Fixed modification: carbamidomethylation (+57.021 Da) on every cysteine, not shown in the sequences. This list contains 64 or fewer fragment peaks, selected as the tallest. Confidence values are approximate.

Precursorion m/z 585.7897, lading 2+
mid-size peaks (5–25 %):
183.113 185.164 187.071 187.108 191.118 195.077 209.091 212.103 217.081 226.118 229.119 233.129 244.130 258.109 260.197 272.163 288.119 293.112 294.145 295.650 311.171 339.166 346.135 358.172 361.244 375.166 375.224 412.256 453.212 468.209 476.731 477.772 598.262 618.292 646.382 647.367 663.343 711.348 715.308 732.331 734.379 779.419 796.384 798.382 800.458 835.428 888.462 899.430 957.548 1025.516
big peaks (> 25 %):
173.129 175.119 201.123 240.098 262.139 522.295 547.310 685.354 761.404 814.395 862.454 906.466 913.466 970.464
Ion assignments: 262.14 is y2 +DK; 375.22 is y3 +L; 522.30 is y4 +F; 685.35 is y5 +Y; 814.40 is y6 +E; 913.47 is y7 +V; 258.11 is b2 +EQ; 244.13 is y2-H2O; 796.38 is y6-H2O; 240.10 is b2-H2O; 339.17 is b3-H2O; 468.21 is b4-H2O
Putative IDs: {"EQVEYFLDK": "firm"}
Monoisotopic mass: 1169.5605 Da | Precursor error: +3.7 ppm | Cleavages seen: 6 of 8 | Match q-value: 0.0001 | Organism: Aquifex aeolicus | Residues whose order the peaks leave open: E1-Q2, D8-K9
Further peaks fit a co-eluting peptide: DKNPYNYTDVGETLK (3+, m/z 586.28): 260.20 is y2; 358.17 is b3; 361.24 is y3; 547.31 is y5; 618.29 is b5; 732.33 is b6; 761.40 is y7; 862.45 is y8; 1025.52 is y9

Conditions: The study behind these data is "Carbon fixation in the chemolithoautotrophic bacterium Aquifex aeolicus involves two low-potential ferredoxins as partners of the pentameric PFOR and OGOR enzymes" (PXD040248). The sample was prepared from Aquifex aeolicus. Sample details: strain: VF5; material: cells; medium: SME mineral medium with thiosulfate under H2/CO2; time: late exponential phase; extract: total protein extract (5% SDS), S-Trap digestion. The protease used was trypsin. The mass spectrometer used was Q Exactive, with HCD as the fragmentation method.